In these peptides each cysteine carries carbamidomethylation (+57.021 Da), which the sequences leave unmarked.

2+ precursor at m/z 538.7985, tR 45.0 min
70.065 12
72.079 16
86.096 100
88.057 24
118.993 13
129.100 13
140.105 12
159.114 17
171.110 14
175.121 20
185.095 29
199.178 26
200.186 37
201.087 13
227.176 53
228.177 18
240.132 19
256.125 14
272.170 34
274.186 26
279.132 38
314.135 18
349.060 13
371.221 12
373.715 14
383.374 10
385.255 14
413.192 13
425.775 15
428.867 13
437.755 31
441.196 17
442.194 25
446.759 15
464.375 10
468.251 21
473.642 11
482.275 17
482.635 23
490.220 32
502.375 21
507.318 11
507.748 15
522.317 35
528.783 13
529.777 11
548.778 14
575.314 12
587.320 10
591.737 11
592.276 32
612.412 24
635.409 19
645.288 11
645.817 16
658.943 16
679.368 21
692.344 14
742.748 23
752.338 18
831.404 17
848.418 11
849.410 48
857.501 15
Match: (ac)-AAEQIHIPR [very high]
PTMs: acetylation on the N-terminus
Bonds covered: 8 of 8
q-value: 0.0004
Precursor neutral mass: 1075.582 Da
Order not fixed by the main ion series: none
Assigned peaks: 175.121 y1, 272.170 y2, 385.255 y3, 522.317 y4, 635.409 y5, 446.759 y7 2+, 482.275 y8 2+, 185.095 b2, 314.135 b3, 442.194 b4, 692.344 b6, 373.715 y6-NH3 2+, 437.755 y7-H2O 2+, 70.065 immonium P, 86.096 immonium L/I

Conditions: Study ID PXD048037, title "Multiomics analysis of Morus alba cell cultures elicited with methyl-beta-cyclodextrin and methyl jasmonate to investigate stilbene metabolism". The sample was taken from Morus alba. Recorded for this sample: material: suspension culture cells; extract: total protein, phenol extraction, tryptic digest; time: 24 h. Cleaved with trypsin. Fragment spectra were generated by CID and measured on 6550 iFunnel Q-TOF LC/MS.